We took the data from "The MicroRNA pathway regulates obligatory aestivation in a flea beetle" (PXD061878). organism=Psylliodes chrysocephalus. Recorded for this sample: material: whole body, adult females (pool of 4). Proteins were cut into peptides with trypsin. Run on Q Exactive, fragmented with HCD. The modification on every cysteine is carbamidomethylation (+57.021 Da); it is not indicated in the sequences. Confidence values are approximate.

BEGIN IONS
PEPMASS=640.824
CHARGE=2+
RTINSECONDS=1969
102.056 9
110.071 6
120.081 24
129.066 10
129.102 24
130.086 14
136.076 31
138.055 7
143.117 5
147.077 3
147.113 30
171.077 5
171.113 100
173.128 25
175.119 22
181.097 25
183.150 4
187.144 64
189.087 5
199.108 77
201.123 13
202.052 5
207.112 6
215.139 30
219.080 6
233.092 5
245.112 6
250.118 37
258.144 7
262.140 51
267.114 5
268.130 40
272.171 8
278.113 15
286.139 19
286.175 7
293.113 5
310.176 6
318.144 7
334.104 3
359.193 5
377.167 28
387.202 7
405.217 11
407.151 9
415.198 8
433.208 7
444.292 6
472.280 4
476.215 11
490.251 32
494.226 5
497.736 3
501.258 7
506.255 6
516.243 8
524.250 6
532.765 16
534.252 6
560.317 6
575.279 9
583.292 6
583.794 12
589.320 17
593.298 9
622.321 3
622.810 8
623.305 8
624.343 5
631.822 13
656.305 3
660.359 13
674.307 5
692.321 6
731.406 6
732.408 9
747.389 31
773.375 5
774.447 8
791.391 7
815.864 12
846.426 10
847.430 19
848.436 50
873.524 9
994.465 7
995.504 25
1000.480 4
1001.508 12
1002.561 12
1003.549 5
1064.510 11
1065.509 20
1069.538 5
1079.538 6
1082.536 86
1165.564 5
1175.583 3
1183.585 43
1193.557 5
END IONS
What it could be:
1. PTSFTSAVIDDK [near certain]
Molecular formula: C56H89N13O21
Theoretical neutral mass: 1279.6296 Da
Bond coverage: 11 of 11
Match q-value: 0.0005
Protein: Multifunctional fusion protein (PSYICH_LOCUS15693, A0A9P0GGQ2)
Protein positions: 388-399
Observed mass: 1279.633 Da
Peptide ends: one end was not made by the enzyme
Residues the ladder does not order: none
Fragment assignments: 147.113 is y1, 262.140 is y2, 377.167 is y3, 490.251 is y4, 589.320 is y5, 660.359 is y6, 747.389 is y7, 848.436 is y8, 995.504 is y9, 1082.536 is y10, 1183.585 is y11, 199.108 is b2, 286.139 is b3, 433.208 is b4, 534.252 is b5, 692.321 is b7, 791.391 is b8, 129.102 is y1-H2O, 130.086 is y1-NH3, 245.112 is y2-NH3, 1065.509 is y10-NH3, 532.765 is y10-H2O^2+, 1165.564 is y11-H2O, 583.292 is y11-H2O^2+, 181.097 is b2-H2O, 268.130 is b3-H2O, 415.198 is b4-H2O, 516.243 is b5-H2O, 674.307 is b7-H2O, 171.113 is a2, 258.144 is a3, 631.822 is precursor-H2O^2+, 171.077 is internal TS-H2O, 189.087 is internal TS, 359.193 is internal TSAV, 120.081 is F immonium